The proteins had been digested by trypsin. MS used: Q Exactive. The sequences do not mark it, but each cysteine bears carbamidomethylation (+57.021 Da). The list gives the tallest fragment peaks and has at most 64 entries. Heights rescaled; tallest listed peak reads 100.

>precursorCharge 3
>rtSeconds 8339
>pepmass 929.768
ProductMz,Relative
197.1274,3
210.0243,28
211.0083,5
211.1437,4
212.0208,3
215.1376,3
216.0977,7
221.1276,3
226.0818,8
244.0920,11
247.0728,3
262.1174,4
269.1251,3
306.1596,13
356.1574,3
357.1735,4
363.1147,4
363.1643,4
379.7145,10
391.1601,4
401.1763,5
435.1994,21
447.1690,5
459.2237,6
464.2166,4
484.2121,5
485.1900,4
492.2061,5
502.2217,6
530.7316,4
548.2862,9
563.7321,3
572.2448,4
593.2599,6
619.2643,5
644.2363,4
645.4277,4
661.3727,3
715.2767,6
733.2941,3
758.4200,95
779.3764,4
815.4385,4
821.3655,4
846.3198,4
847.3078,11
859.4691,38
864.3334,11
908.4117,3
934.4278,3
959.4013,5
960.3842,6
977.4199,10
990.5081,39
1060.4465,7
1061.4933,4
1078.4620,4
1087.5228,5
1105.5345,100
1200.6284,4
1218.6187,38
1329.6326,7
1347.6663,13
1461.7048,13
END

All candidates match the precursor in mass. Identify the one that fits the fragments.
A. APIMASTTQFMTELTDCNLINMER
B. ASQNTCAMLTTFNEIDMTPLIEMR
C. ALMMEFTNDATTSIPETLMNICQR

The peptide is ASQNTCAMLTTFNEIDMTPLIEMR (B). The number of matched b and y ions is 1 for A, 18 for B and 2 for C.

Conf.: 99%
Annotated peaks:
  306.1596 y(2)
  435.1994 y(3)
  548.2862 y(4)
  661.3727 y(5)
  758.4200 y(6)
  379.7145 y(6)++
  859.4691 y(7)
  990.5081 y(8)
  1105.5345 y(9)
  1218.6187 y(10)
  1347.6663 y(11)
  1461.7048 y(12)
  401.1763 b(4)
  502.2217 b(5)
  733.2941 b(7)
  864.3334 b(8)
  977.4199 b(9)
  1078.4620 b(10)
  1087.5228 y(9)-H2O
  269.1251 b(3)-H2O
  484.2121 b(5)-H2O
  644.2363 b(6)-H2O
  715.2767 b(7)-H2O
  846.3198 b(8)-H2O
  847.3078 b(8)-NH3
  959.4013 b(9)-H2O
  960.3842 b(9)-NH3
  1060.4465 b(10)-H2O
  197.1274 int. LT-H2O
  211.1437 int. PL
  215.1376 int. LT
  216.0977 int. SQ
  226.0818 int. NE-H2O
  244.0920 int. NE
  247.0728 int. DM
  262.1174 int. FN
  357.1735 int. NEI
  363.1147 int. CAM
  363.1643 int. TFN
  391.1601 int. FNE
  464.2166 int. TTFN
  492.2061 int. TFNE